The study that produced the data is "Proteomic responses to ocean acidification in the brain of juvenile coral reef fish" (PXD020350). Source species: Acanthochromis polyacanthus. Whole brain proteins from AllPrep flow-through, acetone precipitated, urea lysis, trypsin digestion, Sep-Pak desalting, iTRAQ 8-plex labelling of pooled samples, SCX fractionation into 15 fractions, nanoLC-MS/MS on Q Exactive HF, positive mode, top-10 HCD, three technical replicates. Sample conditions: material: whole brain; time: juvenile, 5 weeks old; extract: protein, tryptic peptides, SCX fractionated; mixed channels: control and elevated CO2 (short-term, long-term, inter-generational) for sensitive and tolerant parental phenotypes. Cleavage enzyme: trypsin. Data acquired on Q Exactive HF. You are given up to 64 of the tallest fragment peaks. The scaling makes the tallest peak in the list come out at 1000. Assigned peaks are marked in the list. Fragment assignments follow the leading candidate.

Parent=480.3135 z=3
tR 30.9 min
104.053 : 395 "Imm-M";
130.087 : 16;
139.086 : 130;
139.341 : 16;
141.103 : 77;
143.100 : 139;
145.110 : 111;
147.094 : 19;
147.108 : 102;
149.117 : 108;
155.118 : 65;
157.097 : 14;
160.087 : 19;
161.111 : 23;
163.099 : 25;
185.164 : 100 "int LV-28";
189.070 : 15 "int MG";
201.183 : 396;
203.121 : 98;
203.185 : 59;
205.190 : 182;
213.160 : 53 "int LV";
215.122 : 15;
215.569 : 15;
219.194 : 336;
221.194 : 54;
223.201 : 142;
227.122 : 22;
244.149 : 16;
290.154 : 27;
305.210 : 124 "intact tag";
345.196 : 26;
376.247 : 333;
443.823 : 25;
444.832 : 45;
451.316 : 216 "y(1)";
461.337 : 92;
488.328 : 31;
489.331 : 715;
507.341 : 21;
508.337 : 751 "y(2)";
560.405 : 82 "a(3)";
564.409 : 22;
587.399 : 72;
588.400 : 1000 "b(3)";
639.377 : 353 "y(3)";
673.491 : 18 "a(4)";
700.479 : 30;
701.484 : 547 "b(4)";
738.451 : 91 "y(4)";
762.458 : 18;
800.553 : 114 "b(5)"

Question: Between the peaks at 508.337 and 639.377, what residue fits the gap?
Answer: The two peaks differ by 131.040; this matches methionine (M), residue mass 131.040.

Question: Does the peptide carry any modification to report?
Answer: Yes, an iTRAQ 8-plex tag on the N-terminus and an iTRAQ 8-plex tag on K8.

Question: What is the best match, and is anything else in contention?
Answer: (+304.21)-VALLVMGK(+304.21), 98%

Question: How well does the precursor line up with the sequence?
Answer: Expected m/z 480.3140; deviation -1.1 ppm.

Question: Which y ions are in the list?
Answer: y1, y2, y3 and y4.

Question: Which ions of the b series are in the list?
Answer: b3, b4 and b5.